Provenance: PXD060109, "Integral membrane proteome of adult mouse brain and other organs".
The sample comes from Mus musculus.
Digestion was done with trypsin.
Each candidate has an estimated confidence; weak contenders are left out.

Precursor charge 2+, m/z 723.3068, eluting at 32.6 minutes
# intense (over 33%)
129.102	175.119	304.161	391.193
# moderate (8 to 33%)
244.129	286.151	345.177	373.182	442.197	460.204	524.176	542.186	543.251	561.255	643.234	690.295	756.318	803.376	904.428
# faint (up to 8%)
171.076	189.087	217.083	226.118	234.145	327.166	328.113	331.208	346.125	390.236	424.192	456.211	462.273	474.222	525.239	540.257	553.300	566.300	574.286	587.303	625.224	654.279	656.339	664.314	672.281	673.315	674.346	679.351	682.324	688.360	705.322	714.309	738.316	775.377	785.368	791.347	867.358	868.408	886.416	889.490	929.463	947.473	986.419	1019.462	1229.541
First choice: TDKDTEITC[Trioxidation]SER
Chance of being right: 0.90
Molecular formula: C54H92N16O28S; Monoisotopic mass: 1444.5988 Da; Share of listed intensity explained: 77%; Bond coverage: 10 of 11; Protein match: Epithelial cell adhesion molecule (Epcam, Q99JW5); Location: 127-138; Organism: Mus musculus
Fragment assignments: [(391.193, "y(3)"), (304.161, "y(2)"), (175.119, "y(1)"), (542.186, "y(4)"), (643.234, "y(5)"), (460.204, "b(4)"), (803.376, "b(7)"), (561.255, "b(5)"), (373.182, "y(3)-H2O"), (690.295, "b(6)"), (756.318, "y(6)"), (524.176, "y(4)-H2O"), (442.197, "b(4)-H2O"), (286.151, "y(2)-H2O"), (345.177, "b(3)"), (244.129, "int(DK)"), (904.428, "b(8)"), (672.281, "b(6)-H2O"), (785.368, "b(7)-H2O"), (886.416, "b(8)-H2O"), (625.224, "y(5)-H2O"), (217.083, "b(2)"), (327.166, "b(3)-H2O"), (189.087, "a(2)"), (346.125, "int(DTE)"), (986.419, "y(8)"), (867.358, "y(7)-H2O"), (474.222, "int(KDTE)"), (1229.541, "y(10)"), (714.309, "p-H2O²⁺"), (738.316, "y(6)-H2O"), (328.113, "int(DTE-H2O)")]